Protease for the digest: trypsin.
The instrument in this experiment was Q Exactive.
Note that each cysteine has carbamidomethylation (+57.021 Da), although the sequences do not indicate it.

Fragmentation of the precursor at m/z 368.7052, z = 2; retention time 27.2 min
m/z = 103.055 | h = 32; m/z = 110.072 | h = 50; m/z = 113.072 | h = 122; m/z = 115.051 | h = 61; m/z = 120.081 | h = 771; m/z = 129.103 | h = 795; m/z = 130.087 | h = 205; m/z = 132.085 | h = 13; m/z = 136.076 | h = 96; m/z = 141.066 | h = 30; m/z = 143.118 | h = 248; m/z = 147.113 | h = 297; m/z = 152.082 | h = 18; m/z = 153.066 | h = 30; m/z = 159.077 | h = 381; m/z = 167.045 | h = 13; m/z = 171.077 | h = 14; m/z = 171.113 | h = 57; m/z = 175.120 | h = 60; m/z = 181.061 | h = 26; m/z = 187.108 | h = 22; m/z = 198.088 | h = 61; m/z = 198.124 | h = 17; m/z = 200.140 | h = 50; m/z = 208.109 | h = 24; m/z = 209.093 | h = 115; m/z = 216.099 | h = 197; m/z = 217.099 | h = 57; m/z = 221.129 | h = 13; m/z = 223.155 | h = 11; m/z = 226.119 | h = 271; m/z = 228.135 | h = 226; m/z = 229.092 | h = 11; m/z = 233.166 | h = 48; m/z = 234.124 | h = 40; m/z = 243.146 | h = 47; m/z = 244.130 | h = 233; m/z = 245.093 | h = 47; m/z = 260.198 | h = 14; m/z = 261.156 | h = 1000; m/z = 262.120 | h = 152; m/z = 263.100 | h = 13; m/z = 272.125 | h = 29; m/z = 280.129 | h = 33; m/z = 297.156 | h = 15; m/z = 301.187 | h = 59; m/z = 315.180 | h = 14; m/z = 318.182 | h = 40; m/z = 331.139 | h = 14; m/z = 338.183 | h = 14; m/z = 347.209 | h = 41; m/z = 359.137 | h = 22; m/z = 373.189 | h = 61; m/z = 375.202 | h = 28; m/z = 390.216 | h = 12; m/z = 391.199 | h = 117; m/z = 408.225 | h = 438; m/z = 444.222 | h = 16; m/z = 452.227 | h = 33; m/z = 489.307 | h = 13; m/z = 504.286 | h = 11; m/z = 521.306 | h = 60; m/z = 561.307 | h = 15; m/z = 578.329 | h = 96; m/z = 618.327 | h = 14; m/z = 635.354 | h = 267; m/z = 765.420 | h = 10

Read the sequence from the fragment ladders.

Since the precursor at m/z 368.7052 has charge 2+, its neutral mass is 735.396 Da.

Take water plus a proton (19.018) as the start and read the y series from the C-terminus:
y1 147.113: +128.095 = K
y2 261.156: +114.043 = N
y3 408.225: +147.069 = F
y4 521.306: +113.081 = L/I
y5 578.329: +57.023 = G
y6 635.354: +57.025 = G
From the last y ion to the intact peptide (MH+): 101.05 = T

For the b series, read from the N-terminus and start from a proton (1.007):
b2 159.077: +158.070 = a gap consistent with A + S, or G + T
b3 216.099: +57.022 = G

Result: TGGIFNK, 735.392 Da (calculated). The ladders do not distinguish L from I.

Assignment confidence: 99%
Peak annotations: 261.156 y2, 129.103 y1-H2O, 120.081 imm. F, 408.225 y3, 159.077 b2, 147.113 y1, 635.354 y6, 143.118 int. GI-CO, 244.130 y2-NH3, 228.135 int. GGI, 130.087 y1-NH3, 216.099 b3, 262.120 int. FN, 391.199 y3-NH3, 578.329 y5, 198.088 b3-H2O, 115.051 int. GG, 521.306 y4, 171.113 int. GI, 243.146 y2-H2O, 318.182 y6²⁺, 234.124 int. FN-CO, 141.066 b2-H2O, 375.202 int. IFN, 561.307 y5-NH3, 618.327 y6-NH3, 390.216 y3-H2O, 504.286 y4-NH3